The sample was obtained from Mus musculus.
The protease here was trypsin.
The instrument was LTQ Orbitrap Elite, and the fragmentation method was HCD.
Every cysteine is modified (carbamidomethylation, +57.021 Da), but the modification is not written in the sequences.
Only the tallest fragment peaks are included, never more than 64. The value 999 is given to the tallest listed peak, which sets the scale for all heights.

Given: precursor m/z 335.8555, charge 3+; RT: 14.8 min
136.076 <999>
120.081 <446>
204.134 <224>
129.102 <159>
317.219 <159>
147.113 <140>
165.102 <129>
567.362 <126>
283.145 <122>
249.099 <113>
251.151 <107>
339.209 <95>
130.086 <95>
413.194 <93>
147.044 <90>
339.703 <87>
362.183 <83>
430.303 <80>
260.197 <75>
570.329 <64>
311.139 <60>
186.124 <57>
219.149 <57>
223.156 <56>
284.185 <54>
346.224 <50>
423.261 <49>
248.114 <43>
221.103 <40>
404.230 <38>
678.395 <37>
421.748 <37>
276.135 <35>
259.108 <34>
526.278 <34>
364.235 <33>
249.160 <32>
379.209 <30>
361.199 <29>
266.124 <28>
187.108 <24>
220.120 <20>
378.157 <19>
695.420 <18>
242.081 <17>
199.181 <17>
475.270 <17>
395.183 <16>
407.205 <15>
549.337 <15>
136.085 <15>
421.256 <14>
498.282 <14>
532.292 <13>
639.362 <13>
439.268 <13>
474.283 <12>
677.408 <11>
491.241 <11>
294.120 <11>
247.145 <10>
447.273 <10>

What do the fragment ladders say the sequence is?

From precursor m/z 335.8555 and charge 3+, the neutral mass comes to 1004.545 Da.

y series (read from the C-terminus; start 19.018, water plus a proton):
y1 147.113: +128.095 = K
y2 204.134: +57.021 = G
y3 317.219: +113.085 = L/I
y4 430.303: +113.084 = L/I
y5 567.362: +137.059 = H
y6 695.420: +128.058 = Q
Final y -> MH+: 310.13 = a gap, perhaps F + Y

Sequence with mass gaps: (310.13 Da)QHLLGK. Any L could be I.

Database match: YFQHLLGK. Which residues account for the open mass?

YF weighs 310.132, for the gap of 310.13.
Peptide mass: 1004.544 Da (calculated).

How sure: firm, 99%
Annotated peaks:
120.081  imm(F)
129.102  y_1-H2O
130.086  y_1-NH3
136.076  imm(Y)
147.113  y_1
186.124  y_2-H2O
187.108  y_2-NH3
204.134  y_2
223.156  int HL-CO
251.151  int HL
266.124  int QH
276.135  int FQ
283.145  a_2
284.185  y_5^2
311.139  b_2
317.219  y_3
339.703  y_6-NH3^2
364.235  int HLL
379.209  int QHL
413.194  int FQH
421.256  int HLLG
421.748  y_7^2
430.303  y_4
526.278  int FQHL
567.362  y_5
678.395  y_6-NH3
695.420  y_6